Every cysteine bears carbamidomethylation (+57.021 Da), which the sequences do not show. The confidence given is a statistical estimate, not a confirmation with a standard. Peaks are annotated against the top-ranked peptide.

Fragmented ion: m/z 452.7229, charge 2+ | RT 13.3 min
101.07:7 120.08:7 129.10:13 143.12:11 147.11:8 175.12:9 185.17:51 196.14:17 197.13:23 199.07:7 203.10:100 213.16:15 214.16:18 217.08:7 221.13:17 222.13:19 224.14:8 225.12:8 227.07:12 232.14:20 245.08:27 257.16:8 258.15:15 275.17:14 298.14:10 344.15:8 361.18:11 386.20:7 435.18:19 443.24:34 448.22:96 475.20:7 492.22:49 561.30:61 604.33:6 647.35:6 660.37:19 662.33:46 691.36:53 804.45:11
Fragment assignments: 175.12 -> y(1) +R, 232.14 -> y(2) +G, 361.18 -> y(3) +E, 448.22 -> y(4) +S, 561.30 -> y(5) +I, 660.37 -> y(6) +V, 245.08 -> b(2) +ED, 344.15 -> b(3) +V, 227.07 -> b(2)-H2O, 217.08 -> a(2)
Peptide call: EDVISEGR, probability 0.99
Precursor mass error: +1.6 ppm
Intensity explained: 31%
Cleavages seen: 6 of 7
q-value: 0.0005
Protein's organism: Homo sapiens
Measured neutral mass: 903.431 Da
Order taken from the database: E1-D2

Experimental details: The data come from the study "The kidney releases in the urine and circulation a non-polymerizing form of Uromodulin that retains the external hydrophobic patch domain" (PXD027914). Taxonomy: Homo sapiens. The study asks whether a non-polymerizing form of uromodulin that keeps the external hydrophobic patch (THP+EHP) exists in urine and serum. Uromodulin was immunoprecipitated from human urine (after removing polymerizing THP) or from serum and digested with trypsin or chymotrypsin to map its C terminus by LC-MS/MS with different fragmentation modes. Sample details: method: Orbitrap Fusion Lumos, trypsin digest, EThcD. Protease for the digest: trypsin. Fragmentation | HCD.